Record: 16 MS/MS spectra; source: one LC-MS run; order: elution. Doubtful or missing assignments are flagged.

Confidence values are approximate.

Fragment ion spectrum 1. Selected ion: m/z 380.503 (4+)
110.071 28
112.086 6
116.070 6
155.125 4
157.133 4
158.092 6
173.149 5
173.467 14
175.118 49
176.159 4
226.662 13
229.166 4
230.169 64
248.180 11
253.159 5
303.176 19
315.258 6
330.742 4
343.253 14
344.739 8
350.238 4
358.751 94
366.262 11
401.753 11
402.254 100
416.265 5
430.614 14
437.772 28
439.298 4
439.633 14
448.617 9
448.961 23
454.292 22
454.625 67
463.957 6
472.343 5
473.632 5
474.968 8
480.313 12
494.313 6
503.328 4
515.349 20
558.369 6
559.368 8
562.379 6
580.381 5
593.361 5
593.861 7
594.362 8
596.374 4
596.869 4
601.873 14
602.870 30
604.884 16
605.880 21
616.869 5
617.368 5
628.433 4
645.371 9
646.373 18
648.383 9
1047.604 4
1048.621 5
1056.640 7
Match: [TMT6plex]-TK[TMT6plex]DALK[TMT6plex]R
Confidence in the match: 75%
Next best: another sequence or form (prob. 25%)
Peak assignments:
ion	m/z
y1	175.118
y4^2	358.751
y5^2	416.265
b2^2	344.739
b3^2	402.254
b4^2	437.772
b5^2	494.313
b6^3	448.961
y1-NH3	158.092
y2-NH3	515.349
y3-NH3	628.433
y4-NH3^2	350.238
immonium R-NH3	112.086
intact tag	230.169

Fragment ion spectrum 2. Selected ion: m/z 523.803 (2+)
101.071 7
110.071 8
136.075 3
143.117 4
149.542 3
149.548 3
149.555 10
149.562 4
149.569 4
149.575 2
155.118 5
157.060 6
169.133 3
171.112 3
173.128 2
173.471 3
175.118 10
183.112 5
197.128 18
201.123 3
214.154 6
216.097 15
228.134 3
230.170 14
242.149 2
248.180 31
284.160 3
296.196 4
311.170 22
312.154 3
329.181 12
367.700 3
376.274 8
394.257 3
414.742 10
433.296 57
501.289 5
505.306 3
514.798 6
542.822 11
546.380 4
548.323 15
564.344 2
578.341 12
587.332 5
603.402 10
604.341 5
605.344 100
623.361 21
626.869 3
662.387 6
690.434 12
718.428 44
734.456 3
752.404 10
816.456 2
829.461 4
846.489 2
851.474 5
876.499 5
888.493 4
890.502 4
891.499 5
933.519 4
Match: no peptide assigned

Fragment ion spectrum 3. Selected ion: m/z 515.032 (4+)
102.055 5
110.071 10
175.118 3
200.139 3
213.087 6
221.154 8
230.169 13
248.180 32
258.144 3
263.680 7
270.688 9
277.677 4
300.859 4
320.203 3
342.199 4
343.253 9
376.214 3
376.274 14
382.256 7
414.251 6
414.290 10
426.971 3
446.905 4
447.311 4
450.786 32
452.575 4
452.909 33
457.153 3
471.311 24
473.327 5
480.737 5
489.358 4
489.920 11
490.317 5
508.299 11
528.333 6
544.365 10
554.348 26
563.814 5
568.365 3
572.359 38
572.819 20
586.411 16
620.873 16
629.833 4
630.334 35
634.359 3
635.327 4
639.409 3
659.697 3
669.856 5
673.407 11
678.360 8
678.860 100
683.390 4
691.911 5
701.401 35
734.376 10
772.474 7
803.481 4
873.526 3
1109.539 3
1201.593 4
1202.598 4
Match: unassigned

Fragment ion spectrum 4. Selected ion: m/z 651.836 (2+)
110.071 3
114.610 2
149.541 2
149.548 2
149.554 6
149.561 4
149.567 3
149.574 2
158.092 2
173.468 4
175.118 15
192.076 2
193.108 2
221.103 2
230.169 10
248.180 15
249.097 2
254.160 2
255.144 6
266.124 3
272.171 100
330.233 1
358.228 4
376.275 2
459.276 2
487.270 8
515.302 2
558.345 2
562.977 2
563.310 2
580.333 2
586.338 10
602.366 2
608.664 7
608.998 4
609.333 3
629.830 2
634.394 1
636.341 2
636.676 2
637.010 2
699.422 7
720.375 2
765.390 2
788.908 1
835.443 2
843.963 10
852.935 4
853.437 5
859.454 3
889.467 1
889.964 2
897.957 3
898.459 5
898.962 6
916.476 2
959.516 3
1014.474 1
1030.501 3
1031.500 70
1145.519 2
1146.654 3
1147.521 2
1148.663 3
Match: [TMT6plex]-QEVLC[Carbamidomethyl]GDPR
Confidence in the match: 98%
Next best: none
Mods: a TMT 6/10/11-plex tag on the N-terminus and carbamidomethylation on C5 | Molecular formula: C51[13C]4H92N15[15N]O18S | Share of listed intensity explained: 64%
Peak assignments:
ion	m/z
y1	175.118
y2	272.171
b1	358.228
b2	487.270
b3	586.338
b4	699.422
b5	859.454
b6	916.476
b7	1031.500
y1-NH3	158.092
y2-H2O	254.160
y2-NH3	255.144
b6-H2O	898.459
b7-NH3	1014.474
a1	330.233
a2	459.276
a3	558.345
intact tag	230.169

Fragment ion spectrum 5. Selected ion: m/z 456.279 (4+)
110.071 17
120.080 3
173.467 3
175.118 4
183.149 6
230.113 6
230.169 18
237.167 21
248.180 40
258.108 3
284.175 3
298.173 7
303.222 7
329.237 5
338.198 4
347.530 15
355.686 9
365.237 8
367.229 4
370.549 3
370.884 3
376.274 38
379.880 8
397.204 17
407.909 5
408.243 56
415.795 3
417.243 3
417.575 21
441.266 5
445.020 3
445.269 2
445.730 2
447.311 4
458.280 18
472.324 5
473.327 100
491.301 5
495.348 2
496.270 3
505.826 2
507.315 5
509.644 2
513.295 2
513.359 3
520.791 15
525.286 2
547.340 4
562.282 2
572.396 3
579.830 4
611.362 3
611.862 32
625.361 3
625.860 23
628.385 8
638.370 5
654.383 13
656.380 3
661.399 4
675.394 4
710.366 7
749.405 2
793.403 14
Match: unidentified

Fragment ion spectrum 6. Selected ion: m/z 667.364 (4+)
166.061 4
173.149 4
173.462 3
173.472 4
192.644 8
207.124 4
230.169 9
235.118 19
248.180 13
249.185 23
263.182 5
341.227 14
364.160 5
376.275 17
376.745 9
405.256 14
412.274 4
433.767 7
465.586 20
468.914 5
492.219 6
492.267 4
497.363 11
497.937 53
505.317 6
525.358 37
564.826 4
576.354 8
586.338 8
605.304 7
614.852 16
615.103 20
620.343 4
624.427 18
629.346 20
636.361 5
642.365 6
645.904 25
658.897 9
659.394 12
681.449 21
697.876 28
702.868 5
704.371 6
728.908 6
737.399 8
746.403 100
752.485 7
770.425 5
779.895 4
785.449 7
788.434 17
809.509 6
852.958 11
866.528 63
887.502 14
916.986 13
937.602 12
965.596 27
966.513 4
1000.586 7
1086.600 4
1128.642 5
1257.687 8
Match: unassigned

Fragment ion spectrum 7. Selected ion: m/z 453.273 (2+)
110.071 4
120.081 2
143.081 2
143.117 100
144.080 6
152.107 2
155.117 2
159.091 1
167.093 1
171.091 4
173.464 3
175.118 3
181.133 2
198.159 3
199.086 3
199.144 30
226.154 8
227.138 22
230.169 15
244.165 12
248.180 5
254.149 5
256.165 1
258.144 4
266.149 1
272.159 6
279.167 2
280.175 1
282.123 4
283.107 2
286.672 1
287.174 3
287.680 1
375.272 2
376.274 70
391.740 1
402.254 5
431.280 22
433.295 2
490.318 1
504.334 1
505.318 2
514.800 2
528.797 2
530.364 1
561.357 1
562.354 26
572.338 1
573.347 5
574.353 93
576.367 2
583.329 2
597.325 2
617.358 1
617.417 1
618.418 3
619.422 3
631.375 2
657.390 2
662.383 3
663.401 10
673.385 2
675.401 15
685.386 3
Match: unidentified

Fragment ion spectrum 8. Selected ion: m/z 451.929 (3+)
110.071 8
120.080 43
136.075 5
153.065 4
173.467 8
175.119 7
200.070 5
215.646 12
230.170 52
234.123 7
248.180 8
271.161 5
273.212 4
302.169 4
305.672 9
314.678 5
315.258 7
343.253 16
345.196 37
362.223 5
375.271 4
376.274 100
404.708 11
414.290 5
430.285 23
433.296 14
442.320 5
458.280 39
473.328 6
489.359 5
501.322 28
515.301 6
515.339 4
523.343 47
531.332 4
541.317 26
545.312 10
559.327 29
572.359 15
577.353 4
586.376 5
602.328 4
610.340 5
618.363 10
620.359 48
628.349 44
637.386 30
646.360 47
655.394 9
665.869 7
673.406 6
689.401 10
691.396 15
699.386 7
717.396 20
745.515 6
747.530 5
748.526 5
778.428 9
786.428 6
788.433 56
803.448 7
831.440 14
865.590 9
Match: [TMT6plex]-DITSANFK[TMT6plex]
Confidence in the match: 98%
Next best: none
Mods: a TMT 6/10/11-plex tag on the N-terminus and a TMT 6/10/11-plex tag on K8 | Molecular formula: C55[13C]8H102N12[15N]2O18 | Share of listed intensity explained: 65%
Peak assignments:
ion	m/z
y1	376.274
y2	523.343
y3	637.386
b1	345.196
b2	458.280
b3	559.327
b4	646.360
b5	717.396
b6	831.440
y3-NH3	620.359
y4-NH3	691.396
y5-NH3	778.428
b3-H2O	541.317
b4-H2O	628.349
b5-H2O	699.386
a2	430.285
a3	531.332
a4	618.363
a5	689.401
a6	803.448
int. ITS	302.169
immonium F	120.080
intact tag	230.170

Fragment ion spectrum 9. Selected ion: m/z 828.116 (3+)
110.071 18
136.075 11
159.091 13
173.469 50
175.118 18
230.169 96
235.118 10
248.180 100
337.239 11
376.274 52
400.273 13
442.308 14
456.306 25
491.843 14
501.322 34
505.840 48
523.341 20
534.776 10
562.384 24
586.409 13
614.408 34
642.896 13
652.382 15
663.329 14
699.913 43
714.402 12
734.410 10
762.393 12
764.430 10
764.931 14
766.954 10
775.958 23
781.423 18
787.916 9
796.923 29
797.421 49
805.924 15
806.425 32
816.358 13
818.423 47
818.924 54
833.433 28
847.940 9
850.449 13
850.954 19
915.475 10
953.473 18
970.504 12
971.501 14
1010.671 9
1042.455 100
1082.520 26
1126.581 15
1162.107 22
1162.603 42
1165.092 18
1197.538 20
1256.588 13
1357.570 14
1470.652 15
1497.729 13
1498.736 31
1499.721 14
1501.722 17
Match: unassigned

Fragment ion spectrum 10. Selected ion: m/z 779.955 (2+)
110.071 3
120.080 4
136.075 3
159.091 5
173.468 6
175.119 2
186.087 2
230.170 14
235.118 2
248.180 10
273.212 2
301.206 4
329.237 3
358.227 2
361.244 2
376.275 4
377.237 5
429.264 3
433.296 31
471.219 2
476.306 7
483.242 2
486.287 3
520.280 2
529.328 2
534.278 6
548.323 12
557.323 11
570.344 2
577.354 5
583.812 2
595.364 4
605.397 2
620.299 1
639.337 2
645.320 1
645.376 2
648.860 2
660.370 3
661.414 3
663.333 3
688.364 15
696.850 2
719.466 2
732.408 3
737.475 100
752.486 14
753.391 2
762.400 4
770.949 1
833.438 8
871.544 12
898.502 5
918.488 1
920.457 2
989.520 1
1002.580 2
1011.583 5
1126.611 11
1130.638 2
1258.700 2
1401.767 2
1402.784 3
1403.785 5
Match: [TMT6plex]-AGAGAGVEGQRK[TMT6plex]
Confidence in the match: 70%
Next best: another sequence or form (prob. 30%)
Peak assignments:
ion	m/z
y1	376.275
y7	1002.580
y9	1130.638
y11	1258.700
b1	301.206
b2	358.227
b3	429.264
b4	486.287
b5	557.323
b11-NH3^2	583.812
a1	273.212
a5	529.328
prec-H2O^2	770.949
intact tag	230.170

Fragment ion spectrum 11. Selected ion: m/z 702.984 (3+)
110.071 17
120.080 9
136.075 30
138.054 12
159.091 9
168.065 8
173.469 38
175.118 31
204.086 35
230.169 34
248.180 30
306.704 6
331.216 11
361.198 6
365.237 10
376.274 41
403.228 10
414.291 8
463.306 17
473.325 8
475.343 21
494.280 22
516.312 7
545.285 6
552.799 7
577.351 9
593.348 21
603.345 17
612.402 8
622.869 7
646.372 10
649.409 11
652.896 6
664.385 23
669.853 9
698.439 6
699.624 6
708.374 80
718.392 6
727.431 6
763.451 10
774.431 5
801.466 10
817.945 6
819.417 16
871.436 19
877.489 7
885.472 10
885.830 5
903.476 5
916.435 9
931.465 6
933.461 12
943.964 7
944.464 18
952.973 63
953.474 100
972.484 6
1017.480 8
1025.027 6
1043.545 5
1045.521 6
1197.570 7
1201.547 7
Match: unknown

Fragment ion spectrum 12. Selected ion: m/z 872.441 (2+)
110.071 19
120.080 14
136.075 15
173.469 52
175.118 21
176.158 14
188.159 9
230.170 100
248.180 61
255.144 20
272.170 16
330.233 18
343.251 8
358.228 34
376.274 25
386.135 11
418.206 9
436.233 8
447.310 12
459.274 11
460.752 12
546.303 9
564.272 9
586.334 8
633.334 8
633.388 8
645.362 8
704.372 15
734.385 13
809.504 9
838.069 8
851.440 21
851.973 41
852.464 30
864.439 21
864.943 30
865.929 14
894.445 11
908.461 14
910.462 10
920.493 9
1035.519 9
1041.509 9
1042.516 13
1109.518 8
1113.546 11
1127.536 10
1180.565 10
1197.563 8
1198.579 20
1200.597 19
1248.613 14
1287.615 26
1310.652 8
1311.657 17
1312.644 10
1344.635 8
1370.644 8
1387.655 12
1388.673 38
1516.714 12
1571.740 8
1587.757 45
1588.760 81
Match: no confident match

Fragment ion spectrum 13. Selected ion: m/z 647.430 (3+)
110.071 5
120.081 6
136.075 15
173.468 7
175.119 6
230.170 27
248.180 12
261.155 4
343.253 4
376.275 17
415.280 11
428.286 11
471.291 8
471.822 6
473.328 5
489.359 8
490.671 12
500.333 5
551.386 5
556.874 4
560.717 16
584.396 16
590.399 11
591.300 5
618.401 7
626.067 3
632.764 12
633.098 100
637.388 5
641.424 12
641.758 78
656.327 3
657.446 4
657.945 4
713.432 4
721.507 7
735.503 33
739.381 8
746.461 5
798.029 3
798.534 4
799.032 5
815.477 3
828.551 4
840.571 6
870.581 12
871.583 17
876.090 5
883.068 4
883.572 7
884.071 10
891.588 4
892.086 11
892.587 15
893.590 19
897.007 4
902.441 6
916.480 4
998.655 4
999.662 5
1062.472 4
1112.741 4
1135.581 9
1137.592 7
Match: [TMT6plex]-LEK[TMT6plex]LVRVLVSGLR
Confidence in the match: 50%
Next best: another sequence or form (prob. 50%)
Peak assignments:
ion	m/z
y1	175.119
b1	343.253
b3^2	415.280
b4^2	471.822
b10^2	798.534
b6-H2O^2	590.399
prec-H2O^3	641.424
prec-NH3^3	641.758
intact tag	230.170
b10^2+i	799.032

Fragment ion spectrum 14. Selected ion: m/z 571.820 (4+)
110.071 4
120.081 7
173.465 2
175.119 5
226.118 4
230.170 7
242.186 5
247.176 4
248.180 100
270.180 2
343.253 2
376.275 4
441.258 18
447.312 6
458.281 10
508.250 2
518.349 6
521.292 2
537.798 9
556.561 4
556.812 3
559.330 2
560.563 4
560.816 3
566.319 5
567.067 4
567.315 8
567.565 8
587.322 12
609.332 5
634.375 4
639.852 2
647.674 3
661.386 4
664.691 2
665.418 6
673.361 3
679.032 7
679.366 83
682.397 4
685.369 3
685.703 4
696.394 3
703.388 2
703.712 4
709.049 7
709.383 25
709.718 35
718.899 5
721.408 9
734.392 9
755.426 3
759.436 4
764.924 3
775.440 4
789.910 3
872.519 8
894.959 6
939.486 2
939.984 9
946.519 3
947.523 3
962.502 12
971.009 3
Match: no confident match
A peptide near this m/z would explain some peaks: [TMT6plex]-GAYISPQVFAAK[TMT6plex], 3+, precursor 570.67. Ions: y1 376.275, y2 447.312, y3 518.349, b3 521.292, b4 634.375, y4 665.418, b5 721.408, b7 946.519

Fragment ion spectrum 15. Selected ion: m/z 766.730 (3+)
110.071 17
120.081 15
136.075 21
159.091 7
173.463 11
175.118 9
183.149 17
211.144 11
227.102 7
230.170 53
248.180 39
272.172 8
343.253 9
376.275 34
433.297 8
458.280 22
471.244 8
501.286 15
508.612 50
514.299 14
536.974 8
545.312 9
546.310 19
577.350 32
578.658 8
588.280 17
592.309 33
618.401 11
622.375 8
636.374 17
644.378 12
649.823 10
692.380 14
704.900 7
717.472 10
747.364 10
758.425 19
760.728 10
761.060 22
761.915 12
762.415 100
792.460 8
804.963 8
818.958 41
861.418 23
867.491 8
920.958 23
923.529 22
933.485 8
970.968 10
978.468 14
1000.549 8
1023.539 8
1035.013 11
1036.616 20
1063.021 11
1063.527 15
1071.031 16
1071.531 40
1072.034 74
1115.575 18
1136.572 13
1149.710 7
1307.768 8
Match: unassigned

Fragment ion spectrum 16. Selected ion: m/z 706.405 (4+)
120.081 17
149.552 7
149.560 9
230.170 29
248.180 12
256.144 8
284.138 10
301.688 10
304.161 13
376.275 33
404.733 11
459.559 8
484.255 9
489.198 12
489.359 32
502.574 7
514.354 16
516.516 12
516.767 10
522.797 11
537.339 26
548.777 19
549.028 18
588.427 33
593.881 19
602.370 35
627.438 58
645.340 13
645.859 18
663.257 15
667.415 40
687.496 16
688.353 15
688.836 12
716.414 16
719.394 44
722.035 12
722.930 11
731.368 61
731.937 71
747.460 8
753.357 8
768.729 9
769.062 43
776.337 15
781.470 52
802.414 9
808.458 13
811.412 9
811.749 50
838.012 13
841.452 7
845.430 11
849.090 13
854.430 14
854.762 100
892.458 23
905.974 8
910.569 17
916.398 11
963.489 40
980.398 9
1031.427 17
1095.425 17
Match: [TMT6plex]-LK[TMT6plex]DVTDC[Carbamidomethyl]FPFEDPLVVIK[TMT6plex]
Confidence in the match: 95%
Next best: none
Mods: a TMT 6/10/11-plex tag on the N-terminus, a TMT 6/10/11-plex tag on K2, carbamidomethylation on C7 and a TMT 6/10/11-plex tag on K18 | Molecular formula: C123[13C]12H215N24[15N]3O35S | Share of listed intensity explained: 21%
Peak assignments:
ion	m/z
y1	376.275
y2	489.359
y3	588.427
y4	687.496
b7^2	645.859
b8^2	719.394
b10^2	841.452
b11^2	905.974
b12^2	963.489
immonium F	120.081
intact tag	230.170

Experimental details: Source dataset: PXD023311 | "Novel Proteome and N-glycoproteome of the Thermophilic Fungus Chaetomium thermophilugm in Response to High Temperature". The biological material was derived from Thermochaetoides thermophila. Recorded for this sample: strain: CGMCC 3.17990; material: mycelium; medium: CCM medium; time: 3 days growth; temperature: 30, 50 and 55 °C mixed in one TMT set; fraction: 8. The digestion used trypsin. Instrument: Q Exactive Plus, HCD.